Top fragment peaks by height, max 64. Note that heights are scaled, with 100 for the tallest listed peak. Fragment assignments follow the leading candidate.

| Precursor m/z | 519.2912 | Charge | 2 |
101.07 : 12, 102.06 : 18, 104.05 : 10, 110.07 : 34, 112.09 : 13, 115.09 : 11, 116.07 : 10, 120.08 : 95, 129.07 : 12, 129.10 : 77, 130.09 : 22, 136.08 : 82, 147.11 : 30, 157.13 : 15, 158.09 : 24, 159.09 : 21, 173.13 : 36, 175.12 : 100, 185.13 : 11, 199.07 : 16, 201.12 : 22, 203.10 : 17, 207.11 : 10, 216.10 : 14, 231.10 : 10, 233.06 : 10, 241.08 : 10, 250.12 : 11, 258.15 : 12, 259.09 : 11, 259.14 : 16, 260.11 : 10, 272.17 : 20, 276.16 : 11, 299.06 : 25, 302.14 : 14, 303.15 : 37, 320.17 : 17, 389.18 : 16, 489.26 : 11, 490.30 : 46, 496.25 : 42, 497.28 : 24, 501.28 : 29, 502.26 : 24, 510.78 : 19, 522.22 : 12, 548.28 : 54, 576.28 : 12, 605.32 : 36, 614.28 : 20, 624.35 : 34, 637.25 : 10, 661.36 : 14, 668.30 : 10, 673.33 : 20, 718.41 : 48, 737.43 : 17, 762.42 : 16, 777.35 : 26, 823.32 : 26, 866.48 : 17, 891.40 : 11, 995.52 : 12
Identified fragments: 175.12 y1; 276.16 y2; 490.30 y4; 605.32 y5; 718.41 y6; 320.17 b2; 548.28 b4; 661.36 b5; 762.42 b6; 158.09 y1-NH3; 259.14 y2-NH3; 303.15 b2-NH3; 510.78 p-NH3²⁺; 112.09 imm R-NH3; 136.08 imm Y
Candidate: YRLDLTTR [99%]
Modifications: none
Elemental formula: C45H76N14O14
Monoisotopic mass: 1036.5665 Da
Error: +1.3 ppm
Explained intensity: 35%
Backbone bonds with an ion: 6 of 7
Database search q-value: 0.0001

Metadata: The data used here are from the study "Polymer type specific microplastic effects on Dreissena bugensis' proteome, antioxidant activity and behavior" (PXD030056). Sample source (organism): Dreissena rostriformis bugensis. Recorded for this sample: material: digestive gland. Proteolysis: trypsin. Instrument | Q Exactive HF-X.